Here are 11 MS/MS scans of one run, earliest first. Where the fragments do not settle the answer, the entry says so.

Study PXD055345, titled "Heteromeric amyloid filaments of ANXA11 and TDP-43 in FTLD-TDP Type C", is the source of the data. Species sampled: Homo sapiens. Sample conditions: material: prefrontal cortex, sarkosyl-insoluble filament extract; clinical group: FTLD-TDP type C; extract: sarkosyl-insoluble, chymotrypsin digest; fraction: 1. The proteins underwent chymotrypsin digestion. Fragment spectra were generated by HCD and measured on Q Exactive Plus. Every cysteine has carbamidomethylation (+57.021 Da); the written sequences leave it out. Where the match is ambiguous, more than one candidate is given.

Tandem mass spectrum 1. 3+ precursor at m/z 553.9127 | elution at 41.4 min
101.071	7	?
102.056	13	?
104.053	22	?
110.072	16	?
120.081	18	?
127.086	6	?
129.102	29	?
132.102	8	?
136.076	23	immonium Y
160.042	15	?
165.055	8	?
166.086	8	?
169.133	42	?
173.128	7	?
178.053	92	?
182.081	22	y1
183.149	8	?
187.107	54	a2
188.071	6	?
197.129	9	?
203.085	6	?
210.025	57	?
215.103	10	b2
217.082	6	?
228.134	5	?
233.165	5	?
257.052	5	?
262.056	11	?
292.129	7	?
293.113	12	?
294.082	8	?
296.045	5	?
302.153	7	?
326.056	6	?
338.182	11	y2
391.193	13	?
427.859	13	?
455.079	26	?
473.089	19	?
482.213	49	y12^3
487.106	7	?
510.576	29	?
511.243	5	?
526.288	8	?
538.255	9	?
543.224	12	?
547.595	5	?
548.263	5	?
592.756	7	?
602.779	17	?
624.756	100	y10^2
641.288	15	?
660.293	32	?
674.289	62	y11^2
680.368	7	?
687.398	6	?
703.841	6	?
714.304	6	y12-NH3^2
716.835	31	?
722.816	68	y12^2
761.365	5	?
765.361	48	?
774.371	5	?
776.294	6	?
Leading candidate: DVPVGSRGDCYDRY via the M+1 peak (90%)
Modified residues: only the fixed ones | Elemental formula: C69H103N21O25S | Theoretical neutral mass: 1657.7155 Da

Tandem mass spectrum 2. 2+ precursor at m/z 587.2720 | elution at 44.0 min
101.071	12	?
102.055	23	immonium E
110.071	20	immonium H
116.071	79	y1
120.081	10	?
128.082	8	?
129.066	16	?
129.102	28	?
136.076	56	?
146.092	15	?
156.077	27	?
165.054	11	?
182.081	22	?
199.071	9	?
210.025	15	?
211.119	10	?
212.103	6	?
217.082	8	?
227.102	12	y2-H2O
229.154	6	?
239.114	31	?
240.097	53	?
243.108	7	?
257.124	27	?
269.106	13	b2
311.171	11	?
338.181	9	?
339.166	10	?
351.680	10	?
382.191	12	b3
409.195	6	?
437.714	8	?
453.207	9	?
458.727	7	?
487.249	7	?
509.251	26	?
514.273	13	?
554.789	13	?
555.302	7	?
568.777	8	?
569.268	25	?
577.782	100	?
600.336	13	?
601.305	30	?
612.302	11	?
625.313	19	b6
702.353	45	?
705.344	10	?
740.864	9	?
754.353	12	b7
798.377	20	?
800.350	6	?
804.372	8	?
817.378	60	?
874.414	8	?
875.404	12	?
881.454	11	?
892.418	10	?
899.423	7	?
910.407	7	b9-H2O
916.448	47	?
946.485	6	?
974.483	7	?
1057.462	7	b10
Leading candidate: MHLSGVESSEP via the M+1 peak (90%)
Modified residues: none | Elemental formula: C48H77N13O19S | Theoretical neutral mass: 1171.5179 Da

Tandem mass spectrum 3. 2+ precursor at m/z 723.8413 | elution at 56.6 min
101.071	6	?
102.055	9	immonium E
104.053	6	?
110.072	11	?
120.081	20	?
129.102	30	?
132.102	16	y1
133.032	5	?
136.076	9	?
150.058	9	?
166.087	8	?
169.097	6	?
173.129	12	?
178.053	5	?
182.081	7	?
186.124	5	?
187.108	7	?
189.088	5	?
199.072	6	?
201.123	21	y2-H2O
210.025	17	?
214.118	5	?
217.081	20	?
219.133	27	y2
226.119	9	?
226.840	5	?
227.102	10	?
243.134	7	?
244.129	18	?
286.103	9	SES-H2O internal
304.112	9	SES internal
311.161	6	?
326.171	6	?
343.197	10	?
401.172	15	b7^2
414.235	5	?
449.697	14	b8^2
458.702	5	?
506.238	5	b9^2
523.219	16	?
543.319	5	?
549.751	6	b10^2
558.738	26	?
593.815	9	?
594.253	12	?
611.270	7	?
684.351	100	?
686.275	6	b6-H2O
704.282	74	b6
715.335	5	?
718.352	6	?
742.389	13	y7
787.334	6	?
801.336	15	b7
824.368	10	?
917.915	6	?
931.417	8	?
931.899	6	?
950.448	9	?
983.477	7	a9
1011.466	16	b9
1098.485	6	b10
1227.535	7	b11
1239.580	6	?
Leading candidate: TREDSDPPISESL via the M+1 peak (99%)
Modified residues: none | Elemental formula: C59H96N16O26 | Theoretical neutral mass: 1444.6682 Da

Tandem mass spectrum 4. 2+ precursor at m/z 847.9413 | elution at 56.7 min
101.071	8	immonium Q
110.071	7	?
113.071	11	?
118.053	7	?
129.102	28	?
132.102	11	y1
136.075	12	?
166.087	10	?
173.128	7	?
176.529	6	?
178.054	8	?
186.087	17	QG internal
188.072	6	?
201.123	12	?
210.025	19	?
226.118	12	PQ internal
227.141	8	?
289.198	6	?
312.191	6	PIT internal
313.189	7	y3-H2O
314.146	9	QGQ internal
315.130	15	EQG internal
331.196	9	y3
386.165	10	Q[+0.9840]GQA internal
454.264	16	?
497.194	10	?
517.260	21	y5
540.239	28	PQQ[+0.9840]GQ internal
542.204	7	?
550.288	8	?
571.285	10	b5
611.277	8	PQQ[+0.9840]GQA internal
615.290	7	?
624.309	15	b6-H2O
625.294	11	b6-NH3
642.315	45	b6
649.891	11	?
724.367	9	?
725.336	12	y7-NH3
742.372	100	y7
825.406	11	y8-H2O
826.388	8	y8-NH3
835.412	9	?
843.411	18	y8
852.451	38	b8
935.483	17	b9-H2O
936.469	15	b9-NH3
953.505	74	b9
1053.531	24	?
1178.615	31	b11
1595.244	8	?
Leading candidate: KEQGQAPITPQQ[+0.9840]GQAL (75%); else KEQGQAPITPQQGQ[+0.9840]AL (10%); else anything else (15%)
Localization is not certain.

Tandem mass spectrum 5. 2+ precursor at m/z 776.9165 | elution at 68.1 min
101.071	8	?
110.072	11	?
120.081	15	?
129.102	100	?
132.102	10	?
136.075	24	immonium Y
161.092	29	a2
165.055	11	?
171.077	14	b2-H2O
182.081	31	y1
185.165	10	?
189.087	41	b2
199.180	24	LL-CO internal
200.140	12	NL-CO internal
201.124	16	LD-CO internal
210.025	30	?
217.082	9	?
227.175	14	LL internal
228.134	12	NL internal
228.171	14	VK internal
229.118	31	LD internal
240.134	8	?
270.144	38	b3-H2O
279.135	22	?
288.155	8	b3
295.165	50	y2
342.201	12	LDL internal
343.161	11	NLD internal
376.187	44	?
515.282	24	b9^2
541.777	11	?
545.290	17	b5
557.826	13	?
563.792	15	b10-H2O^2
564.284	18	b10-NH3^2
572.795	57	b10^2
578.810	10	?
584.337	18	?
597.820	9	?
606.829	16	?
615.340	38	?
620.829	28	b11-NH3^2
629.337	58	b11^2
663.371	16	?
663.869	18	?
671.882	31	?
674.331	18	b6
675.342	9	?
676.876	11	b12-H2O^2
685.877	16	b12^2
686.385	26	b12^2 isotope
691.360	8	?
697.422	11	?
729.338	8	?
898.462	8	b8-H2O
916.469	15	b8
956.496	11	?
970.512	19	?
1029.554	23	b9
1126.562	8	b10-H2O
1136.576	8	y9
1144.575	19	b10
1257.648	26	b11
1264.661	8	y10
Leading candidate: TSVKEEKNLDLLY via the M+1 peak (99%)
Modified residues: none | Elemental formula: C69H114N16O24 | Theoretical neutral mass: 1550.8192 Da

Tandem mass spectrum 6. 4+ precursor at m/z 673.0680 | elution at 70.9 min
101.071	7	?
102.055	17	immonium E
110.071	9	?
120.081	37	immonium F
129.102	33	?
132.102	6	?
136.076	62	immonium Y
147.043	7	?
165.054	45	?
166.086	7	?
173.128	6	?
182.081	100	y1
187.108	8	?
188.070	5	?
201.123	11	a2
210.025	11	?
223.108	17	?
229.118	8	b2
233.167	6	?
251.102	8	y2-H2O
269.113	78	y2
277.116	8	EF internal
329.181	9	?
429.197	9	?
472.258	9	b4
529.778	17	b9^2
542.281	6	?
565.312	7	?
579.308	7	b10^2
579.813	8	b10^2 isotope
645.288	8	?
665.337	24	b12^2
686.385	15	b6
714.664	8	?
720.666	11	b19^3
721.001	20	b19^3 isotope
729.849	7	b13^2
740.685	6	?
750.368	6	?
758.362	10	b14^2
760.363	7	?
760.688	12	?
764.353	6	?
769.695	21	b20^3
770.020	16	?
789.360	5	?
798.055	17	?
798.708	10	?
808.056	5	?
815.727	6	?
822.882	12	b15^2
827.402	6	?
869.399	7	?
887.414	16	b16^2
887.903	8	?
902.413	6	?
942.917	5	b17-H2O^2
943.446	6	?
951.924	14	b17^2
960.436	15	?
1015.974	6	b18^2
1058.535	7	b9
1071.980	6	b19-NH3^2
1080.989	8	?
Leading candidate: VERSTLKEDVGDEGEEEKEFISY via the M+1 peak (99%)
Modified residues: none | Elemental formula: C115H178N28O46 | Theoretical neutral mass: 2687.2450 Da

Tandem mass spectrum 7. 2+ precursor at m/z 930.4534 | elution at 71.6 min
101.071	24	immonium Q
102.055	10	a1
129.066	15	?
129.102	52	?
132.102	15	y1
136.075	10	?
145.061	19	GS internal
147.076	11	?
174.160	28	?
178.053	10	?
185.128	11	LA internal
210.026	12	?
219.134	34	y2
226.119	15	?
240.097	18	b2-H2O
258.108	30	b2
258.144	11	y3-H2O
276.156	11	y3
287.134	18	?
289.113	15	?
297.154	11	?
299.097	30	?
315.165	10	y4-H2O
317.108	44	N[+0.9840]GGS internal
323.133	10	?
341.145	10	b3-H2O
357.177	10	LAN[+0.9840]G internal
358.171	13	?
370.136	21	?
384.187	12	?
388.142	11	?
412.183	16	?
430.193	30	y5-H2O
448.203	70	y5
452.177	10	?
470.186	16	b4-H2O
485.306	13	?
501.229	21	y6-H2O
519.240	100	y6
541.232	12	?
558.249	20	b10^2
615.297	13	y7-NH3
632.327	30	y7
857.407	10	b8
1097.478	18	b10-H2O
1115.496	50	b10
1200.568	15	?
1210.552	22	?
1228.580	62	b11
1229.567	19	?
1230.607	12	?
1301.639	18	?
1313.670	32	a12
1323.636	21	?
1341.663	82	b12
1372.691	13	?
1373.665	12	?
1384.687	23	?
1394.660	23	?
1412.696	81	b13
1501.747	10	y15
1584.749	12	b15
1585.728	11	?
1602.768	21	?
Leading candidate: EQTEAAAREEILAN[+0.9840]GGSL (99%)
Modified residues: deamidation on N14 | Elemental formula: C76H126N22O32 | Theoretical neutral mass: 1858.8909 Da

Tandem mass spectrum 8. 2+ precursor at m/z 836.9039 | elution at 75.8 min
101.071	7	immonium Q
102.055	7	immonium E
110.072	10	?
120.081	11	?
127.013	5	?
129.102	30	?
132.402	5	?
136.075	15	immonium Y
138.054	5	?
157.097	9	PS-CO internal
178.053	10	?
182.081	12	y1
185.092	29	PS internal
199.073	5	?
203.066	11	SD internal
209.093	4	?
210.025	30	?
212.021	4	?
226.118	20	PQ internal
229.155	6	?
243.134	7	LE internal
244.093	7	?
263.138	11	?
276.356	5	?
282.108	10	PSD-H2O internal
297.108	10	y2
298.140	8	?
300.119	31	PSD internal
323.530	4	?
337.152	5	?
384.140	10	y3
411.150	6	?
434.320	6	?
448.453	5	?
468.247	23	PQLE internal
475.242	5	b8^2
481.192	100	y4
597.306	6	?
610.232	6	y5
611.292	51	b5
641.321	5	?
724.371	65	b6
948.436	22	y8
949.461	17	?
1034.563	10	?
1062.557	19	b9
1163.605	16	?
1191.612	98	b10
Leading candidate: RQNPDIPQLEPSDY via the M+1 peak (99%)
Modified residues: none | Elemental formula: C72H110N20O26 | Theoretical neutral mass: 1670.7900 Da

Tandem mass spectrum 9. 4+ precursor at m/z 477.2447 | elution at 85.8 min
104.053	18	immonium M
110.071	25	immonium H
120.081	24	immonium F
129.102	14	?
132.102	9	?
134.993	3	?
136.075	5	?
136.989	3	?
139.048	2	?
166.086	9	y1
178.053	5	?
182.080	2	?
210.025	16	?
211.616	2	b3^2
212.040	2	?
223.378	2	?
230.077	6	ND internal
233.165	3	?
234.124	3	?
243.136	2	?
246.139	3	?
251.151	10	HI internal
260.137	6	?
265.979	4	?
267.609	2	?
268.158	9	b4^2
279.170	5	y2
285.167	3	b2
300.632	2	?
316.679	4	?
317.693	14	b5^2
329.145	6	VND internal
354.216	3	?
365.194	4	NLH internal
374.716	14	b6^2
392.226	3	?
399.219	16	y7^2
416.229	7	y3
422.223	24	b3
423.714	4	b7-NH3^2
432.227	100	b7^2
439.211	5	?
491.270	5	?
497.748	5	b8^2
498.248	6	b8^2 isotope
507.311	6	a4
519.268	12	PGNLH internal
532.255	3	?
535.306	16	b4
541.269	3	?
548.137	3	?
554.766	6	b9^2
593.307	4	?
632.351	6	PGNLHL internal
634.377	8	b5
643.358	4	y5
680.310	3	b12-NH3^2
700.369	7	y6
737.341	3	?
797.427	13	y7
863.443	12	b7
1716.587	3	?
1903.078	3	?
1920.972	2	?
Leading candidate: RQHIVNDMNPGNLHLF via the M+1 peak (99%)
Modified residues: none | Elemental formula: C83H129N27O23S | Theoretical neutral mass: 1903.9475 Da

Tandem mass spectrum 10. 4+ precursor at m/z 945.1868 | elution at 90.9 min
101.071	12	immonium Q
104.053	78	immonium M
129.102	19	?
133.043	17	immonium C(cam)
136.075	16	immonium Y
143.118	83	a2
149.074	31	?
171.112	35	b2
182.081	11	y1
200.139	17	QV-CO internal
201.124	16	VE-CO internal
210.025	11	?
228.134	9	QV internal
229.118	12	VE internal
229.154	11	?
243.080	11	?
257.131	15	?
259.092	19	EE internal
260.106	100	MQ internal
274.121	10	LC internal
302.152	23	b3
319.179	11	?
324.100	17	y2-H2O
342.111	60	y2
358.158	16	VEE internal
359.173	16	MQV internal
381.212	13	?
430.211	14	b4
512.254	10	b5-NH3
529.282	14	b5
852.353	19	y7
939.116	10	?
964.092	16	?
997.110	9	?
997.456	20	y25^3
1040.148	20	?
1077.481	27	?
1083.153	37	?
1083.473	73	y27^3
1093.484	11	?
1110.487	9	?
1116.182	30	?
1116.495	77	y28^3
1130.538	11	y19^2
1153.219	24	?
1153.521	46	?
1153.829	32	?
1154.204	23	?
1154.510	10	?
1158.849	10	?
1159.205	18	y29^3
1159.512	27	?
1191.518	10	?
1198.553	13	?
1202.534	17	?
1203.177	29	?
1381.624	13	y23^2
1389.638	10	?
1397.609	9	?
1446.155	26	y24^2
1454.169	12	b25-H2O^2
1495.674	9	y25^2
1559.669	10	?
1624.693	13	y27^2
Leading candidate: GIMQVEEVEEEEDEAAREVRKQQPN[+0.9840]PGNELCY via the M+1 peak (50%); else GIMQVEEVEEEEDEAAREVRKQ[+0.9840]QPNPGNELCY via the M+1 peak (20%); else GIMQVEEVEEEEDEAAREVRKQQ[+0.9840]PNPGNELCY via the M+1 peak (15%); else anything else (15%)

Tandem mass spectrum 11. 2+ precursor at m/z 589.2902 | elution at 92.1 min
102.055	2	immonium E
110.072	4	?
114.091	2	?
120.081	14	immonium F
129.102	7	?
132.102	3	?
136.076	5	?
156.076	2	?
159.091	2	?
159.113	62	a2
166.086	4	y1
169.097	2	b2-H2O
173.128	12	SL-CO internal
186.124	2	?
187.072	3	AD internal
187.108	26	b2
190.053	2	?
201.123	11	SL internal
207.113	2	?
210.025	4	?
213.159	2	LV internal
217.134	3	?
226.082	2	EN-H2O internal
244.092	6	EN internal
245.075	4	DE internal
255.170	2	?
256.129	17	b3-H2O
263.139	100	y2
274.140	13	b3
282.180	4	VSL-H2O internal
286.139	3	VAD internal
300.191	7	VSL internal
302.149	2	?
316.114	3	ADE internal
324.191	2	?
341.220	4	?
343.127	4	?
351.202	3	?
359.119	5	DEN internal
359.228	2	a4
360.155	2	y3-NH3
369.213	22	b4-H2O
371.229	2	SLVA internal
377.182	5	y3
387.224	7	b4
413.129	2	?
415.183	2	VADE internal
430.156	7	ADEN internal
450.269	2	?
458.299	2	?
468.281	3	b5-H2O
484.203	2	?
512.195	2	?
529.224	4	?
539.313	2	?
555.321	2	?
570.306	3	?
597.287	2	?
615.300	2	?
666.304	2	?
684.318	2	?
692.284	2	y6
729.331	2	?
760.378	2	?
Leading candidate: SVSLVADENPF (99%)
Modified residues: none | Elemental formula: C52H80N12O19 | Theoretical neutral mass: 1176.5663 Da | Termini: one end was not made by the enzyme